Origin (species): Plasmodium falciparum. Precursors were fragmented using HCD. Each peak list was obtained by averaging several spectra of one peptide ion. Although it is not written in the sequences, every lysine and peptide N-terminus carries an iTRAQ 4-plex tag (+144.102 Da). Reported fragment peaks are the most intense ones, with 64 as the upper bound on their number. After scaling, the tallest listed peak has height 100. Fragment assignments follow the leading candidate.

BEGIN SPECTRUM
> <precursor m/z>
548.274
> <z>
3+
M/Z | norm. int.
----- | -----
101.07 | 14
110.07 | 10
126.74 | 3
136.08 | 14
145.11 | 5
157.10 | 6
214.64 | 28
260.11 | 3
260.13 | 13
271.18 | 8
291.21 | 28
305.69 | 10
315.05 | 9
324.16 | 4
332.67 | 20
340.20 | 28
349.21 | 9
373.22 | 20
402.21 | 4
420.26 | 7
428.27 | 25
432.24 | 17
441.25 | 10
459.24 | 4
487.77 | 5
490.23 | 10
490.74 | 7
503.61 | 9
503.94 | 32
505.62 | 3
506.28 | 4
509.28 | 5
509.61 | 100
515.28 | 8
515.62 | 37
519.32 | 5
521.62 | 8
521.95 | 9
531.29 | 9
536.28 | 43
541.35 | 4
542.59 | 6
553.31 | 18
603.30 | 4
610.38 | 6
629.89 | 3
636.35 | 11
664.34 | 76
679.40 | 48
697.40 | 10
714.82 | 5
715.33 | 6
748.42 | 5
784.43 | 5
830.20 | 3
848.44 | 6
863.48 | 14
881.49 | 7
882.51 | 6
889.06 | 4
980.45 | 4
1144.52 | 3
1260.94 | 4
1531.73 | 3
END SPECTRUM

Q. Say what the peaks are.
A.
y1 +K	291.21
y2 +H	428.27
y2^2	214.64
y3 +L	541.35
y3^2	271.18
y7^2	490.23
b1 +D	260.13
b2 +I	373.22
b3 +Y	536.28
b4 +Q	664.34
y4-H3PO4	610.38
y4-H3PO4^2	305.69
y5-H3PO4	697.40
y5-H3PO4^2	349.21
y6-H3PO4	784.43
y7-H3PO4	881.49
y7-H3PO4^2	441.25
a4	636.35
prec-H3PO4^3	515.62
prec-NH3^3	542.59
imm(Q)	101.07
imm(H)	110.07
imm(Y)	136.08
tag ion	145.11
y7^2 13C	490.74

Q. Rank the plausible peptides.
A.
  DIYQPSSS(+79.97)LHK (confidence 95%)

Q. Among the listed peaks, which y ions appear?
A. y1, y2, y3 and y7.

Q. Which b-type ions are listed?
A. b1, b2, b3 and b4.

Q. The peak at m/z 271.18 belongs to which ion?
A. The peak at m/z 271.18 is assigned to y3^2, which represents the last 3 residues (LHK), charge 2+.